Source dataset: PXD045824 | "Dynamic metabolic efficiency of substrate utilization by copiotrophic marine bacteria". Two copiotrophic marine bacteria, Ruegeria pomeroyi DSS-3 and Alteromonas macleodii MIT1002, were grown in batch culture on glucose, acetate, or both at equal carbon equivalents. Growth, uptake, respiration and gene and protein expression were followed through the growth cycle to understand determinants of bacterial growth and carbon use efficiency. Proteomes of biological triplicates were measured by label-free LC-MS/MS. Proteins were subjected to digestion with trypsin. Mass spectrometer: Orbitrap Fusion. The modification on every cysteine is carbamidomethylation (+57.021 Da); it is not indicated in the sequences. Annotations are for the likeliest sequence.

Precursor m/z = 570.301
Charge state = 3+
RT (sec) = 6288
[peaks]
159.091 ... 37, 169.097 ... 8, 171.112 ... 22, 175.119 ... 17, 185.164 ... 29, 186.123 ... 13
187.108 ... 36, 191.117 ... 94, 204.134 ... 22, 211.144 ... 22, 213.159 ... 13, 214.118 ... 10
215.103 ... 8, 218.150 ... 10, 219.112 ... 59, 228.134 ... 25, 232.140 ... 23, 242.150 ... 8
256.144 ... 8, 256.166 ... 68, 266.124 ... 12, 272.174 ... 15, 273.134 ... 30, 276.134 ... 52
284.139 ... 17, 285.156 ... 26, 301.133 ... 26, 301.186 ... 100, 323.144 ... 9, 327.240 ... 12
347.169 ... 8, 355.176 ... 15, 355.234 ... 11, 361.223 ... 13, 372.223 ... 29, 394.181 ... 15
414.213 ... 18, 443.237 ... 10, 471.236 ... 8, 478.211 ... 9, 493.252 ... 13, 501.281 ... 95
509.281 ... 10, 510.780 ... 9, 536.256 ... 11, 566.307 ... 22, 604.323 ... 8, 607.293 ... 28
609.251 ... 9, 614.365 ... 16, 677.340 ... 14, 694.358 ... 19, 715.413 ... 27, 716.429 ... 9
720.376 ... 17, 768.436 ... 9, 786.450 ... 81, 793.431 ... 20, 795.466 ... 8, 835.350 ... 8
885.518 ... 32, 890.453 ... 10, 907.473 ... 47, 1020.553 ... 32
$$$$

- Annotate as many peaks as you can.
  y2 +GK	204.134
y3 +P	301.186
y4 +A	372.223
y5 +H	509.281
y6 +G	566.307
y7 +Q	694.358
y8 +V	793.431
y9 +N	907.473
y10 +L	1020.553
y10^2+	510.780
b2 +FA	219.112
b3 +G	276.134
y2-H2O	186.123
y2-NH3	187.108
y7-NH3	677.340
y9-NH3	890.453
a2	191.117
AP internal	169.097
GL internal	171.112
NV internal	214.118
LN internal	228.134
AGL internal	242.150
GHA internal	266.124
GLN internal	285.156
QGH internal	323.144
QGHA internal	394.181
LNW internal	414.213
GLNW internal	471.236
Imm-W	159.091

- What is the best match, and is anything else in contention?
  FAGLNWLNVQGHAPGK (confidence 99%)
Likely also present: AALVATLPWAK/2 at m/z 570.84, with y2 218.150, b3 256.166, b4 355.234, y4 501.281, y5 614.365, y6 715.413, y7 786.450, y8 885.518